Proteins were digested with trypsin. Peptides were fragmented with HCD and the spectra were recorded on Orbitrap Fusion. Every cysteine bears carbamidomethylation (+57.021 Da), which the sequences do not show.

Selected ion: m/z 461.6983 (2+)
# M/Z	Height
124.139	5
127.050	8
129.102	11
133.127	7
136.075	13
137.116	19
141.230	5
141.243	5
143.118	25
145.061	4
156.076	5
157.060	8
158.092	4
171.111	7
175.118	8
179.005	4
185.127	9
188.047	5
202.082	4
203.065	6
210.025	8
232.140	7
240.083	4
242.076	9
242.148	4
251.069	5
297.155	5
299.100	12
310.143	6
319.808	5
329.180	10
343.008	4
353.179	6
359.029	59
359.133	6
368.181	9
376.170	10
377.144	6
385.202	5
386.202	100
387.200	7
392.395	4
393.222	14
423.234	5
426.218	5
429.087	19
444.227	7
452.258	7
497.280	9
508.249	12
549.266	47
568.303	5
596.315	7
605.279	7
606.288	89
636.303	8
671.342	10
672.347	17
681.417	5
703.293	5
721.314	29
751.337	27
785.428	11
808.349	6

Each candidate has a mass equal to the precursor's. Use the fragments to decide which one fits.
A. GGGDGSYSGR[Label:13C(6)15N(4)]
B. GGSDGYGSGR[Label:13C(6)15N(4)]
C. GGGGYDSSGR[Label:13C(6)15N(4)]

Candidate B, GGSDGYGSGR[Label:13C(6)15N(4)].

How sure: 99%
Annotated peaks: y4 (386.202); y6 (606.288); y5 (549.266); y7 (721.314); Imm-Y (136.075); b4-H2O (299.100); y3 (329.180); y1 (185.127); internal GS-H2O (127.050); internal SD (203.065); y8 (808.349); b3 (202.082); internal GS (145.061); y2 (242.148)